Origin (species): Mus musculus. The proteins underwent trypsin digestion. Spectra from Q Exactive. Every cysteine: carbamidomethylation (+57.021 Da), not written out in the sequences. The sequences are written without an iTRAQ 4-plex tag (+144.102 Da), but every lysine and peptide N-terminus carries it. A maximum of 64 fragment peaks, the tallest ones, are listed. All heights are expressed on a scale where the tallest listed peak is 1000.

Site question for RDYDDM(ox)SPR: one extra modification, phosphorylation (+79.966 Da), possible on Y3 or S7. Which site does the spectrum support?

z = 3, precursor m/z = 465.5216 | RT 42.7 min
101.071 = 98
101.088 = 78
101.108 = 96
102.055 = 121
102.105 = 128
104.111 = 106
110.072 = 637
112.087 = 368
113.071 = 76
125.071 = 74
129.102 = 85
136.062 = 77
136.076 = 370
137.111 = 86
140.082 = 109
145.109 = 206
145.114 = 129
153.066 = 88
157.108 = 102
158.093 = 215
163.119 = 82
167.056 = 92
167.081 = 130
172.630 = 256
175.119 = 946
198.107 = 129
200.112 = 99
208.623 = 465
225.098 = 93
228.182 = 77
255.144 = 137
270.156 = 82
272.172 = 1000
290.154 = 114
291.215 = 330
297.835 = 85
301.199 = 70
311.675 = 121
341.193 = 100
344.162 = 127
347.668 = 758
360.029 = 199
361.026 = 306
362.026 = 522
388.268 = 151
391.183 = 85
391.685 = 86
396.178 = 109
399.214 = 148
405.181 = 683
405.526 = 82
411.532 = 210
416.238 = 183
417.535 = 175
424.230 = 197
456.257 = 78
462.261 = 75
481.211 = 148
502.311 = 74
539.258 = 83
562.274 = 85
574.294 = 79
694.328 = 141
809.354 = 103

Evidence: b(4)++ at 347.668, b(5)++ at 405.181 and b(4) at 694.328. Fits S7. Does not fit Y3. S7 carries the modification: RDYDDM(ox)S(ph)PR.

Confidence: confident
Marked peaks: 272.172 = y(2); 175.119 = y(1); 347.668 = b(4)++; 405.181 = b(5)++; 208.623 = b(2)++; 136.076 = Y immonium; 112.087 = R-NH3 immonium; 158.093 = y(1)-NH3; 145.109 = whole tag; 416.238 = b(2); 399.214 = b(2)-NH3; 694.328 = b(4); 255.144 = y(2)-NH3; 290.154 = b(3)++; 396.178 = b(5)-H2O++; 809.354 = b(5); 157.108 = y(1)-H2O; 341.193 = y(3)-H3PO4; 200.112 = b(2)-NH3++; 562.274 = b(3)-NH3